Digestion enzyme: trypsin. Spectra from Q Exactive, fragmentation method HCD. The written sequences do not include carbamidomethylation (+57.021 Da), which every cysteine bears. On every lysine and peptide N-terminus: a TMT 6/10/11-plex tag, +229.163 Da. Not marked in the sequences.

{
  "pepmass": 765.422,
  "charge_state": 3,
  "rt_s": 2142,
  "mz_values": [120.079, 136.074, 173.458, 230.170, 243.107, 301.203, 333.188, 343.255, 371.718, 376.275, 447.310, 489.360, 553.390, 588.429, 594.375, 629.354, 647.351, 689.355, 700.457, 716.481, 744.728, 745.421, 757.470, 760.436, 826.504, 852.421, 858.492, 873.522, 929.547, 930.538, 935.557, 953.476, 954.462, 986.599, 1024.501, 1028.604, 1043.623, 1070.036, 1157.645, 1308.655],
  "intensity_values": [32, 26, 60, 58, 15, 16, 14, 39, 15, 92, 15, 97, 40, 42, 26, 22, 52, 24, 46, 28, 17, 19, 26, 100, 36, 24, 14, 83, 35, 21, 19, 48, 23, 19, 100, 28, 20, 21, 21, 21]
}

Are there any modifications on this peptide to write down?
No, nothing to report.

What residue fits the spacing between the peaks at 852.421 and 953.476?
The separation is 101.055, consistent with threonine (T) at residue mass 101.048.

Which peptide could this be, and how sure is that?
TNTTILLGNIATYLNEGTR
Probability: 99%

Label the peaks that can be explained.
b(5) 760.436 | y(9) 1024.501 | b(6) 873.522 | tag ion 230.170 | b(4) 647.351 | y(8) 953.476 | immonium Y 136.074 | y(7) 852.421 | y(6) 689.355 | b(4)-H2O 629.354 | y(12) 1308.655 | b(8) 1043.623 | b(7) 986.599 | y(3) 333.188

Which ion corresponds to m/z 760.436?
Ion b(5) is the peak at m/z 760.436: the first 5 residues (TNTTI), charge 1+.